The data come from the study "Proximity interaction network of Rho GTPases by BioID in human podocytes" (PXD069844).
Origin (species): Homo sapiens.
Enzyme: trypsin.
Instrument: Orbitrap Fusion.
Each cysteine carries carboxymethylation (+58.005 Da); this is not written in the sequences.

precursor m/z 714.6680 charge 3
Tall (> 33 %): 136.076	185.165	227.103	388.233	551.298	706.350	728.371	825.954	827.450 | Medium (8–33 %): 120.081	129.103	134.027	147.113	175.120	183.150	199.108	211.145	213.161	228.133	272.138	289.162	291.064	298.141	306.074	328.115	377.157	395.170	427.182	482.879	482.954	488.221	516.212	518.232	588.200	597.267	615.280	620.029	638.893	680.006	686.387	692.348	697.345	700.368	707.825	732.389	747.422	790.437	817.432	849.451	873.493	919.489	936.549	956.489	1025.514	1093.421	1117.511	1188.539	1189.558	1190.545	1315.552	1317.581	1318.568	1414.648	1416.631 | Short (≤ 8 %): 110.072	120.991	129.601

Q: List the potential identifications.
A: IVSGCPLPEACELYYVNR
Assignment confidence: secure, 99%

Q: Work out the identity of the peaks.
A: 175.120 = y1; 289.162 = y2; 388.233 = y3; 551.298 = y4; 827.450 = y6; 956.489 = y7; 1117.511 = y8; 1188.539 = y9; 1317.581 = y10; 1414.648 = y11; 707.825 = y11++; 213.161 = b2; 518.232 = b5; 615.280 = b6; 728.371 = b7; 1025.514 = b10; 1315.552 = b12; 272.138 = y2-NH3; 697.345 = y5-NH3; 597.267 = b6-H2O; 185.165 = a2; 183.150 = int. PL-CO; 199.108 = int. PE-CO; 211.145 = int. PL; 227.103 = int. PE; 298.141 = int. PEA; 588.200 = int. PEACE; 136.076 = imm(Y)

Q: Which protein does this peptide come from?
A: RNA cytidine acetyltransferase (NAT10, Q9H0A0), residues 495 to 512.

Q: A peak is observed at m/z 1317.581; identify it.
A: Assignment for m/z 1317.581: y10, i.e. the last 10 residues (EACELYYVNR), charge 1+.